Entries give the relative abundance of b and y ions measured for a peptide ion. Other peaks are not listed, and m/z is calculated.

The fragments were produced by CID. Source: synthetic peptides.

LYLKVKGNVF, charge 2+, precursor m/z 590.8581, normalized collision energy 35
166.086 <10> = y1; 265.155 <110> = y2
277.155 <990> = b2; 373.252 <20> = b6++
390.239 <230> = b3; 396.242 <70> = y7++
401.763 <30> = b7++; 436.219 <70> = y4
452.784 <770> = y8++; 458.784 <190> = b8++
508.319 <990> = b9++; 518.334 <140> = b4
534.316 <600> = y9++; 564.314 <440> = y5
617.402 <300> = b5; 663.382 <900> = y6
745.497 <200> = b6; 791.477 <850> = y7
802.519 <50> = b7; 904.561 <1000> = y8
916.561 <150> = b8; 1015.630 <140> = b9
1067.625 <50> = y9

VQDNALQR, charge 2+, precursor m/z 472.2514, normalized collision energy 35
175.119 <120> = y1; 228.134 <310> = b2
244.153 <20> = y4++; 301.174 <20> = y5++
303.178 <130> = y2; 343.161 <100> = b3
358.688 <40> = y6++; 416.262 <150> = y3
422.717 <260> = y7++; 457.204 <60> = b4
487.299 <70> = y4; 528.241 <30> = b5
601.342 <150> = y5; 641.325 <40> = b6
716.369 <1000> = y6; 769.384 <50> = b7
844.427 <30> = y7

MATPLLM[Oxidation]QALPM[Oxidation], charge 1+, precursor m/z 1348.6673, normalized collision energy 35
722.321 <10> = y6; 774.389 <10> = b7
902.447 <30> = b8; 973.485 <110> = b9
1045.542 <70> = y9; 1086.569 <1000> = b10
1146.590 <30> = y10; 1183.621 <20> = b11

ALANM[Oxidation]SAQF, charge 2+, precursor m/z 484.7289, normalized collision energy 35
166.086 <440> = y1; 185.128 <30> = b2
256.166 <40> = b3; 294.145 <190> = y2
365.182 <80> = y3; 370.208 <60> = b4
452.214 <410> = y4; 517.244 <340> = b5
599.249 <40> = y5; 604.276 <70> = b6
675.313 <290> = b7; 713.292 <80> = y6
784.329 <30> = y7; 803.372 <1000> = b8

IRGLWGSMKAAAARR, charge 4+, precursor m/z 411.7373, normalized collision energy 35
158.436 <30> = y4+++; 175.119 <140> = y1
182.115 <40> = y5+++; 201.632 <20> = y3++
237.151 <20> = y4++; 248.493 <30> = y7+++
270.192 <70> = b2; 272.669 <60> = y5++
292.173 <130> = y8+++; 308.188 <700> = y6++
313.692 <150> = b5++; 321.184 <300> = y9+++
327.214 <60> = b3; 331.220 <20> = y2
340.191 <360> = y10+++; 342.203 <140> = b6++
343.860 <20> = b9+++; 367.539 <20> = b10+++
372.235 <1000> = y7++; 385.719 <30> = b7++
391.218 <100> = b11+++; 402.257 <40> = y3
437.756 <420> = y8++; 438.576 <240> = b13+++
439.912 <30> = y12+++; 440.298 <520> = b4
451.239 <70> = b8++; 458.919 <110> = y13+++
473.294 <90> = y4; 481.272 <650> = y9++
490.610 <320> = b14+++; 509.782 <960> = y10++
510.953 <870> = y14+++; 515.287 <50> = b9++
544.331 <50> = y5; 586.324 <30> = b11++
602.822 <100> = y11++; 615.369 <30> = y6
626.377 <180> = b5; 657.361 <10> = b13++
683.399 <150> = b6; 687.875 <10> = y13++
770.431 <110> = b7; 901.471 <60> = b8

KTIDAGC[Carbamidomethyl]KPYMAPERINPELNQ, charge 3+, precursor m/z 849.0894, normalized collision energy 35
261.119 <40> = y2; 343.234 <10> = b3
374.203 <30> = y3; 437.726 <10> = b8++
458.261 <110> = b4; 529.298 <40> = b5
567.784 <20> = b10++; 586.320 <20> = b6
600.299 <180> = y5; 605.315 <20> = y10++
633.305 <40> = b11++; 668.823 <160> = b12++
706.354 <10> = y12++; 714.342 <40> = y6
717.349 <20> = b13++; 746.350 <60> = b7
781.871 <40> = b14++; 787.885 <10> = y13++
827.426 <70> = y7; 836.412 <40> = y14++
859.921 <30> = b15++; 874.445 <70> = b8
900.459 <20> = y15++; 916.463 <150> = b16++
971.498 <40> = b9; 973.485 <820> = b17++
980.474 <20> = y16++; 983.527 <20> = y8
1008.985 <40> = y17++; 1022.011 <40> = b18++
1044.504 <210> = y18++; 1086.532 <480> = b19++
1102.017 <70> = y19++; 1112.569 <10> = y9
1134.561 <100> = b10; 1143.074 <1000> = b20++
1158.559 <100> = y20++; 1200.096 <730> = b21++
1209.622 <430> = y10; 1265.602 <20> = b11
1280.659 <40> = y11; 1336.639 <30> = b12
1411.700 <10> = y12

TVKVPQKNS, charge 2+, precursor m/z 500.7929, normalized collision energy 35
201.123 <110> = b2; 220.093 <80> = y2
329.218 <160> = b3; 336.687 <30> = y6++
348.188 <130> = y3; 391.250 <130> = b7++
400.735 <740> = y7++; 428.287 <760> = b4
448.272 <470> = b8++; 450.269 <80> = y8++
476.246 <40> = y4; 525.340 <10> = b5
573.299 <1000> = y5; 653.398 <90> = b6
672.367 <400> = y6; 781.493 <190> = b7
800.462 <360> = y7

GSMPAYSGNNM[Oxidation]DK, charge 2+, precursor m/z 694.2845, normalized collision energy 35
444.191 <10> = b5; 523.218 <10> = y4
556.737 <1000> = y10++; 607.254 <50> = b6
622.258 <160> = y11++; 637.261 <10> = y5
781.315 <170> = y7; 944.378 <90> = y8
1015.415 <30> = y9; 1112.468 <150> = y10

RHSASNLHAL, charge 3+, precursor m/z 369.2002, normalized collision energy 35
132.102 <20> = y1; 147.587 <30> = b2++
191.103 <60> = b3++; 203.139 <90> = y2
226.622 <120> = b4++; 270.138 <50> = b5++
294.167 <70> = b2; 327.159 <20> = b6++
327.682 <50> = y6++; 340.198 <20> = y3
363.201 <1000> = y7++; 381.199 <30> = b3
383.701 <30> = b7++; 406.717 <20> = y8++
452.236 <150> = b4; 453.282 <70> = y4
487.749 <90> = b9++; 567.325 <40> = y5
654.357 <130> = y6; 725.394 <20> = y7
766.395 <20> = b7

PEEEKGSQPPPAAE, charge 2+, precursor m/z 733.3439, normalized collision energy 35
227.103 <20> = b2; 356.145 <40> = b3
387.187 <50> = y4; 484.240 <150> = y5
485.188 <100> = b4; 581.293 <1000> = y6
588.780 <20> = b11++; 613.283 <100> = b5
624.299 <70> = b12++; 659.817 <240> = b13++
670.304 <40> = b6; 684.818 <10> = y13++
709.352 <20> = y7; 757.336 <40> = b7
853.405 <40> = y9; 885.395 <980> = b8
981.500 <60> = y10; 982.448 <130> = b9
1079.500 <40> = b10; 1110.543 <40> = y11
1239.585 <70> = y12

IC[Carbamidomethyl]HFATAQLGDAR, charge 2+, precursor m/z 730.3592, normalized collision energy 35
246.156 <340> = y2; 274.122 <30> = b2
361.183 <30> = y3; 401.189 <30> = b7++
411.181 <220> = b3; 418.204 <130> = y4
521.761 <20> = b9++; 525.272 <10> = y10++
531.289 <170> = y5; 558.249 <230> = b4
593.802 <1000> = y11++; 629.286 <260> = b5
643.303 <10> = b12++; 659.347 <190> = y6
673.817 <340> = y12++; 801.371 <110> = b7
831.432 <460> = y8; 902.469 <760> = y9
929.430 <140> = b8; 1042.514 <160> = b9
1049.537 <610> = y10; 1099.535 <40> = b10
1186.596 <250> = y11; 1214.562 <350> = b11
1285.599 <30> = b12

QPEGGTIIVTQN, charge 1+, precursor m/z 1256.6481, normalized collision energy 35
574.320 <385> = y5; 683.336 <192> = b7
687.404 <77> = y6; 796.420 <269> = b8
895.488 <961> = b9; 902.494 <154> = y9
996.536 <269> = b10; 1031.537 <192> = y10
1124.595 <1000> = b11; 1128.589 <154> = y11

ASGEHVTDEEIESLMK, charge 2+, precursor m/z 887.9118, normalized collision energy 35
278.153 <30> = y2; 391.237 <20> = y3
478.269 <120> = y4; 482.199 <150> = b5
528.217 <10> = b10++; 547.258 <10> = y9++
581.268 <280> = b6; 584.759 <20> = b11++
607.312 <80> = y5; 649.281 <20> = b12++
682.315 <70> = b7; 692.797 <30> = b13++
715.845 <350> = y12++; 720.396 <90> = y6
749.339 <10> = b14++; 780.367 <30> = y13++
797.342 <180> = b8; 808.877 <160> = y14++
814.859 <10> = b15++; 849.439 <80> = y7
852.393 <70> = y15++; 926.385 <50> = b9
978.481 <250> = y8; 1055.428 <130> = b10
1093.508 <190> = y9; 1168.512 <110> = b11
1194.556 <1000> = y10; 1293.624 <370> = y11
1297.554 <150> = b12; 1384.586 <40> = b13
1430.683 <70> = y12; 1497.670 <60> = b14
1628.711 <70> = b15